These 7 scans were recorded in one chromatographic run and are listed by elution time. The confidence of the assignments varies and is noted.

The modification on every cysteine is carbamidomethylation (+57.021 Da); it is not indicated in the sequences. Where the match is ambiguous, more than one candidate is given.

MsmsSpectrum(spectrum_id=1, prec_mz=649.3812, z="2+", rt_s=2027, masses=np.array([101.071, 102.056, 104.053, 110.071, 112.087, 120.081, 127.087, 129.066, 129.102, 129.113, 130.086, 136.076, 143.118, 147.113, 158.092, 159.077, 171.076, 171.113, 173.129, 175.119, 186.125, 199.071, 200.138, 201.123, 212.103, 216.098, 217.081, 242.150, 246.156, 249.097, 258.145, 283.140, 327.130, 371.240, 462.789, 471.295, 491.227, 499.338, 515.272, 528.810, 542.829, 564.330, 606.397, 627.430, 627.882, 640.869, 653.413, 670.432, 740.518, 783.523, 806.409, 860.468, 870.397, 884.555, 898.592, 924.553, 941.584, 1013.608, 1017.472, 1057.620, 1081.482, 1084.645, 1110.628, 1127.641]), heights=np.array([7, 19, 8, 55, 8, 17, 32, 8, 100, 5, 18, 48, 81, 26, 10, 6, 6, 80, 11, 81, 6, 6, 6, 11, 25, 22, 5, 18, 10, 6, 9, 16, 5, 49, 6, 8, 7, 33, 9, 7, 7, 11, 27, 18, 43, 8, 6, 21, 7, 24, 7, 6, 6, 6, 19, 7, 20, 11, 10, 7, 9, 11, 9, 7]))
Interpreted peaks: 112.087: immonium R-NH3 | 129.113: immonium R | 143.118: a2 | 158.092: y1-NH3 | 159.077: internal-GT | 171.113: b2 | 175.119: y1 | 242.150: b3 | 371.240: y3 | 462.789: y8-NH3 2+ | 471.295: y8 2+ | 499.338: y4 | 528.810: y9 2+ | 564.330: y10 2+ | 640.869: precursor-NH3 2+ | 653.413: y5-NH3 | 670.432: y5 | 783.523: y6 | 884.555: y7 | 924.553: y8-NH3 | 941.584: y8 | 1110.628: y10-NH3 | 1127.641: y10
Top candidate: GLADGTIK[Carbamyl]KPVR
Match probability: 85%
PTMs: carbamylation on K8
Calculated monoisotopic mass: 1296.7514 Da
Mass error: -2.7 ppm
Matched intensity: 43%
Backbone bonds with an ion: 9 of 11
Precursor neutral mass: 1296.748 Da

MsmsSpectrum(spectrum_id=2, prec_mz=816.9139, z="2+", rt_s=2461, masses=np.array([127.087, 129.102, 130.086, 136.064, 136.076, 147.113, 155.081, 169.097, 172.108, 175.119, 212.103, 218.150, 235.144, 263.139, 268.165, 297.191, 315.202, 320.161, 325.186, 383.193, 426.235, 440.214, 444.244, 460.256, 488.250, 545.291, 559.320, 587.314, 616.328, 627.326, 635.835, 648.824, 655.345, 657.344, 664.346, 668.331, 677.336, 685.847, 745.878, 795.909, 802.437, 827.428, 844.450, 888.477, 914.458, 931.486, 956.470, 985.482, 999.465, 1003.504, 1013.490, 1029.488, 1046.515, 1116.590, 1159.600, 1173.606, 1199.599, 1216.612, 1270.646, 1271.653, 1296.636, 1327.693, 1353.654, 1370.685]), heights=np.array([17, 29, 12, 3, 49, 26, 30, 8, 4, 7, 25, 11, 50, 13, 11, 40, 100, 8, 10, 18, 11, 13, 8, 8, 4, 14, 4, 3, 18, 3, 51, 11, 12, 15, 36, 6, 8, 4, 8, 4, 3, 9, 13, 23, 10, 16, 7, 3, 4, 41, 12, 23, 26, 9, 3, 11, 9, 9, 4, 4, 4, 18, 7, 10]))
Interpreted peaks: 127.087: internal-GP-CO | 129.102: y1-H2O | 130.086: y1-NH3 | 136.076: immonium Y | 147.113: y1 | 155.081: internal-GP | 169.097: internal-PA | 212.103: internal-GPG | 218.150: y2 | 235.144: a2 | 263.139: b2 | 268.165: internal-PGL | 297.191: y3-H2O | 315.202: y3 | 320.161: b3 | 325.186: internal-GPGL | 383.193: internal-PGLD | 426.235: y4-H2O | 444.244: y4 | 545.291: y5 | 559.320: a6 | 587.314: b6 | 616.328: y6 | 648.824: y13-NH3 2+ | 657.344: y13 2+ | 677.336: y14-NH3 2+ | 685.847: y14 2+ | 827.428: y8-NH3 | 844.450: y8 | 914.458: y9-NH3 | 931.486: y9 | 1029.488: y10-NH3 | 1046.515: y10 | 1159.600: y11 | 1199.599: y12-NH3 | 1216.612: y12 | 1296.636: y13-NH3 | 1353.654: y14-NH3 | 1370.685: y14
Top candidate: VYGPGLDSGK[Carbamyl]ATEPAK
Match probability: 90%
PTMs: carbamylation on K10
Calculated monoisotopic mass: 1631.8155 Da
Mass error: -1.4 ppm
Matched intensity: 70%
Backbone bonds with an ion: 13 of 15
Organism: Dreissena polymorpha
Precursor neutral mass: 1631.813 Da

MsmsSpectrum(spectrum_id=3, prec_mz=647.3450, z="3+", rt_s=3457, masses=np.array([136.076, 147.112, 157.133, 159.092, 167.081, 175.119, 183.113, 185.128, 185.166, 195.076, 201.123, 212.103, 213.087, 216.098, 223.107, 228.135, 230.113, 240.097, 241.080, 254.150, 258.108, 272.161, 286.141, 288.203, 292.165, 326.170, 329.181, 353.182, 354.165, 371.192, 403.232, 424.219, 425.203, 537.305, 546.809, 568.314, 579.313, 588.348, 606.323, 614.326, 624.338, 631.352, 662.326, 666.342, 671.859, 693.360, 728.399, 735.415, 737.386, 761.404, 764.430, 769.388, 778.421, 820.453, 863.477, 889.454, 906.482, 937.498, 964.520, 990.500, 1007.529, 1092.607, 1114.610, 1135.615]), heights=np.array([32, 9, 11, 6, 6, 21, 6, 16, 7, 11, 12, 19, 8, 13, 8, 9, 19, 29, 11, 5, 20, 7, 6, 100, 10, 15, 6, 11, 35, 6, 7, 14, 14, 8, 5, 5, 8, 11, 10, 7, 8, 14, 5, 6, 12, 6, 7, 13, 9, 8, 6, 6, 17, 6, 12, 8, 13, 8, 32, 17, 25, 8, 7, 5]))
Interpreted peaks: no assignments
Top candidate: not identified
Precursor neutral mass: 1939.013 Da

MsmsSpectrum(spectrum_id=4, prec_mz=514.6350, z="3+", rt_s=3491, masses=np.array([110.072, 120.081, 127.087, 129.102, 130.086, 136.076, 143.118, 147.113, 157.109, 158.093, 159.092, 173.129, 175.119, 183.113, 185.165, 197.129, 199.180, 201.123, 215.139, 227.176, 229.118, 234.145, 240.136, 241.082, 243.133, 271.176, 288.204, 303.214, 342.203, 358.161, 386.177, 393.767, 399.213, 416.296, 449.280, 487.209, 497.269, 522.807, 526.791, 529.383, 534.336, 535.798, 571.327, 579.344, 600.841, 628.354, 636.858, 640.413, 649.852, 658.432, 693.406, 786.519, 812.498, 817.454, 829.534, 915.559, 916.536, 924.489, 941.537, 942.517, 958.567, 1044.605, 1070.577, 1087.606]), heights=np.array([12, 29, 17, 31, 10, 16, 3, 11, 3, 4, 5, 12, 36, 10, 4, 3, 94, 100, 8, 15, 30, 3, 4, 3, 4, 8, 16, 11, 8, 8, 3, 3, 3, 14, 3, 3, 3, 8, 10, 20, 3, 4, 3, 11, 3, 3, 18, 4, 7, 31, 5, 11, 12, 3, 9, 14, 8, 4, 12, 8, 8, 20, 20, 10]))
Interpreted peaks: no assignments
Top candidate: none found
Precursor neutral mass: 1540.883 Da

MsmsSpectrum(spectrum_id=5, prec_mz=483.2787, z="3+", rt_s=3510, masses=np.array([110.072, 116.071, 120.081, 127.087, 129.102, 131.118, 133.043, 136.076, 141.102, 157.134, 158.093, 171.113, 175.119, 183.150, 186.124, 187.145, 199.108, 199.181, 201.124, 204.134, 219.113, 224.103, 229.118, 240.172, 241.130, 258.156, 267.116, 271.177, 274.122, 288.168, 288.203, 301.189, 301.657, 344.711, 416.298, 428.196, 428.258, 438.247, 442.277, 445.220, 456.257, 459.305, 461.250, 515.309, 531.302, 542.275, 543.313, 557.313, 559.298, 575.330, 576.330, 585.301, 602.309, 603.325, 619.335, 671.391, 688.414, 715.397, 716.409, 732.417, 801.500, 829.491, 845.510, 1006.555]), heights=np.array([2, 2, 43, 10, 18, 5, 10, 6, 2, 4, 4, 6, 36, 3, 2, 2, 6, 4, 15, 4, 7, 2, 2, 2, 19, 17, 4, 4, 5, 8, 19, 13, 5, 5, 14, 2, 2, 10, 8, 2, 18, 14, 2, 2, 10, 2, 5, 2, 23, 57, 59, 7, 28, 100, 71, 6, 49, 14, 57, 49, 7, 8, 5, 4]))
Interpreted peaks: 120.081: immonium F | 133.043: immonium C(cam) | 158.093: y1-NH3 | 171.113: internal-PT-CO | 175.119: y1 | 199.108: internal-PT | 241.130: b2-NH3 | 258.156: b2 | 271.177: y2-NH3 | 274.122: internal-LC | 288.203: y2 | 301.657: y4-NH3 2+ | 428.258: a4 | 438.247: b4-H2O | 442.277: y3-NH3 | 445.220: internal-LCK[Carbamyl] | 456.257: b4 | 459.305: y3 | 575.330: a5 | 602.309: y4-NH3 | 603.325: b5 | 619.335: y4 | 688.414: a6 | 715.397: y5-NH3 | 716.409: b6 | 732.417: y5 | 801.500: a7 | 829.491: b7 | 845.510: y6
Top candidate: TRPTFILCK[Carbamyl]LR
Match probability: 90%
PTMs: carbamylation on K9
Calculated monoisotopic mass: 1446.8129 Da
Mass error: +0.9 ppm
Matched intensity: 72%
Backbone bonds with an ion: 8 of 10
Organism: Dreissena polymorpha
Precursor neutral mass: 1446.814 Da

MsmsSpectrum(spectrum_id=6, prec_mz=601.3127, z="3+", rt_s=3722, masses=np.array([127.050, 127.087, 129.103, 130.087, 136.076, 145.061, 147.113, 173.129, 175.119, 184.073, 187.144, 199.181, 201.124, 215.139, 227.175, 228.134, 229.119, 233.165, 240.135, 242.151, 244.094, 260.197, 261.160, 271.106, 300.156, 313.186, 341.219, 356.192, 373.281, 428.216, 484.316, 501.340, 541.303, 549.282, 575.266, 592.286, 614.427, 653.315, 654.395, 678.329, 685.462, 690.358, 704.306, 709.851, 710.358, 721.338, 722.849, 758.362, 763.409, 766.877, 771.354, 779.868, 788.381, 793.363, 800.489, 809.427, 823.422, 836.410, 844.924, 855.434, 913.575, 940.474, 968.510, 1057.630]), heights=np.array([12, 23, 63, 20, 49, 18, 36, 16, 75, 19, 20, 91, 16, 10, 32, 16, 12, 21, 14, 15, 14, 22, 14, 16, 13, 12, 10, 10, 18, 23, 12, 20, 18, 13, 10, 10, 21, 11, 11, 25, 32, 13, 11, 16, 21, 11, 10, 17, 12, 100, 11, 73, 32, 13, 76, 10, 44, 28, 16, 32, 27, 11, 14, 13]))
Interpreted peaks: no assignments
Top candidate: none found
Precursor neutral mass: 1800.916 Da

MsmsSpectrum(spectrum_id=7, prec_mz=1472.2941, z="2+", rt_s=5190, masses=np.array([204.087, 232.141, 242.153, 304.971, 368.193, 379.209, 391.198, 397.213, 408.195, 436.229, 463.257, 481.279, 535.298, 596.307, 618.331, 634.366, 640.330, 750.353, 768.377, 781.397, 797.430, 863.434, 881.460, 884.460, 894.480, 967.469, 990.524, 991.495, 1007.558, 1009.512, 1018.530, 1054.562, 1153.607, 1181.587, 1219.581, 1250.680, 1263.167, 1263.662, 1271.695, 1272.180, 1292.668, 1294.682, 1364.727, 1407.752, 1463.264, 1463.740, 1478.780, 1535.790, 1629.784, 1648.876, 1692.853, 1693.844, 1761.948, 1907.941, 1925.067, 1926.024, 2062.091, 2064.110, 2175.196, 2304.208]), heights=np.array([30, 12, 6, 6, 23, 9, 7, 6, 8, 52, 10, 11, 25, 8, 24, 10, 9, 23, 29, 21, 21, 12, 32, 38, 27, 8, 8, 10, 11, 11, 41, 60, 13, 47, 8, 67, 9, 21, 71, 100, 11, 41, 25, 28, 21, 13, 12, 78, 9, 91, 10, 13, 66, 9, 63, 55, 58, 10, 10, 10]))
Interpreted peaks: 232.141: y2 | 368.193: internal-PAAQ | 379.209: y3 | 436.229: y4 | 463.257: internal-LSYV | 481.279: internal-PAAQL | 535.298: y5 | 618.331: internal-PAAQLH | 634.366: y6 | 640.330: b7 | 768.377: b8 | 781.397: b15-NH3 2+ | 797.430: y7 | 881.460: b9 | 884.460: y8 | 1018.530: b10 | 1054.562: y10 | 1181.587: b11 | 1250.680: y12 | 1263.167: y24-NH3 2+ | 1263.662: y24-NH3 2+ 13C | 1271.695: y24 2+ | 1294.682: b12 | 1364.727: y13 | 1407.752: b13 | 1463.264: precursor-NH3 2+ | 1478.780: y14 | 1535.790: y15 | 1648.876: y16 | 1692.853: b16 | 1693.844: b16 13C | 1761.948: y17 | 2062.091: y19 | 2175.196: y20
Top candidate: TALDPAAQLHYILGNNPVGLSYVVGFGR with an M+1 precursor
Match probability: 90%
PTMs: none
Calculated monoisotopic mass: 2941.5450 Da
Matched intensity: 69%
Backbone bonds with an ion: 19 of 27
Organism: Dreissena polymorpha
Precursor neutral mass: 2942.574 Da (M+1 peak)

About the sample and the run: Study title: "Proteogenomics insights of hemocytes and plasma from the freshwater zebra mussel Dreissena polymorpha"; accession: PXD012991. Species: Dreissena polymorpha. The protease used was trypsin. Instrument used: Q Exactive.